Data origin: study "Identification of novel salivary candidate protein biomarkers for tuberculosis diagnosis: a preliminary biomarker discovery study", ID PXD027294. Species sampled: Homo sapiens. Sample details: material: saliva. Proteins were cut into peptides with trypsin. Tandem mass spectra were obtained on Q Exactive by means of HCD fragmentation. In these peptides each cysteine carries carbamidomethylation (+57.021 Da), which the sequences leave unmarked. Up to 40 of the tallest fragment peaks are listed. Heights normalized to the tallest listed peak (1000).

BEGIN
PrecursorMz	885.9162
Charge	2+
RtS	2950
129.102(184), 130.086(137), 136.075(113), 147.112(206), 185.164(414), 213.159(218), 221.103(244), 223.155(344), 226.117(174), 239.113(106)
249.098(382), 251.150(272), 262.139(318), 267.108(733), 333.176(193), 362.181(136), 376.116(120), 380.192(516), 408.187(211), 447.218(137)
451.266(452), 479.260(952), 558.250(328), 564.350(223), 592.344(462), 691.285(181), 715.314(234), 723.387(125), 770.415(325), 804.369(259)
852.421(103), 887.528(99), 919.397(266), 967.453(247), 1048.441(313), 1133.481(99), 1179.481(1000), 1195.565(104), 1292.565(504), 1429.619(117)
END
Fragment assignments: 147.112 y1+ +K | 262.139 y2+ +D | 333.176 y3+ +A | 447.218 y4+ +N | 691.285 y6+ +DT[+27.9949] | 804.369 y7+ +L | 919.397 y8+ +D | 1048.441 y9+ +E | 1179.481 y10+ +M | 1292.565 y11+ +I | 1429.619 y12+ +H | 715.314 y12++ | 213.159 b2+ +VI | 479.260 b4+ +EH | 592.344 b5+ +I | 723.387 b6+ +M | 852.421 b7+ +E | 967.453 b8+ +D | 1195.565 b10+ +LD | 129.102 y1-H2O+ | 130.086 y1-NH3+ | 558.250 y5-H2O+ | 185.164 a2+ | 451.266 a4+ | 564.350 a5+ | 223.155 int. HI-CO | 239.113 int. EH-CO | 249.098 int. EH-H2O | 251.150 int. HI | 267.108 int. EH | 362.181 int. IEH-H2O | 376.116 int. MED | 380.192 int. IEH
First choice: VIEHIMEDLDT[+27.9949]NADK, probability 90%
Modified residues: formylation on T11; Calculated monoisotopic mass: 1769.8142 Da; Mass error: +2.1 ppm; Backbone bonds with an ion: 13 of 14; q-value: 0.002; Species: Homo sapiens; Order not shown by the fragments: V1-I2